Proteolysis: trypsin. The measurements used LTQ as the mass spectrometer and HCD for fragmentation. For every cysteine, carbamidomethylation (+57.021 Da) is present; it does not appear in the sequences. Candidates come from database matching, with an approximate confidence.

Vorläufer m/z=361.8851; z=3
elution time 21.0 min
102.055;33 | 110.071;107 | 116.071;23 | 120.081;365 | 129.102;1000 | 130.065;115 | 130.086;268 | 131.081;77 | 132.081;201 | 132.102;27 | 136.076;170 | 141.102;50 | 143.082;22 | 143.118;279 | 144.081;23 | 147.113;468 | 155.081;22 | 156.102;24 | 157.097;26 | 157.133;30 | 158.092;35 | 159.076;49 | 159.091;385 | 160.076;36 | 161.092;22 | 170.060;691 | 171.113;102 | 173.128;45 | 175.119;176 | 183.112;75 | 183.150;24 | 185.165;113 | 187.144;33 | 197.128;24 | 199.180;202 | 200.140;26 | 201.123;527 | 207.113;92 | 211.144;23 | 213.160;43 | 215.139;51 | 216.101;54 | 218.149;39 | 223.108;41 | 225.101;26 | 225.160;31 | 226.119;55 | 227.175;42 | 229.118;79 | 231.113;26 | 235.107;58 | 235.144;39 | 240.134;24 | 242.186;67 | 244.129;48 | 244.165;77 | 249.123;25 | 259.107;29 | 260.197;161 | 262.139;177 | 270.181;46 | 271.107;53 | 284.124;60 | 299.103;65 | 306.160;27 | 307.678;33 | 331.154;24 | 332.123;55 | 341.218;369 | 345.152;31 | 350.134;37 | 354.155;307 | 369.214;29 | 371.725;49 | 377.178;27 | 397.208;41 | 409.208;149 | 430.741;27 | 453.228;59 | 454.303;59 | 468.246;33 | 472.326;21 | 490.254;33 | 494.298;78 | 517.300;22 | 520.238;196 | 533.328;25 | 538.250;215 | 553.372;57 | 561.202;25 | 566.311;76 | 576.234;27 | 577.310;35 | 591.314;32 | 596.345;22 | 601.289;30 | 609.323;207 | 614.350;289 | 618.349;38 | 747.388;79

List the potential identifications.
DLIKPGEIAK
Est. probability: 99%

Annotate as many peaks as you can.
y1 +K = 147.113, y2 +A = 218.149, y5 +GEI = 517.300, y6 +P = 614.350, y6(2+) = 307.678, y7(2+) +K = 371.725, b2 +DL = 229.118, y1-H2O = 129.102, y1-NH3 = 130.086, y2-H2O = 200.140, y6-H2O = 596.345, a2 = 201.123, imm(E) = 102.055

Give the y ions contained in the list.
y1, y2, y5, y6 and y7.

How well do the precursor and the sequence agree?
Theoretical m/z = 361.8851, thus error = -0.1 ppm.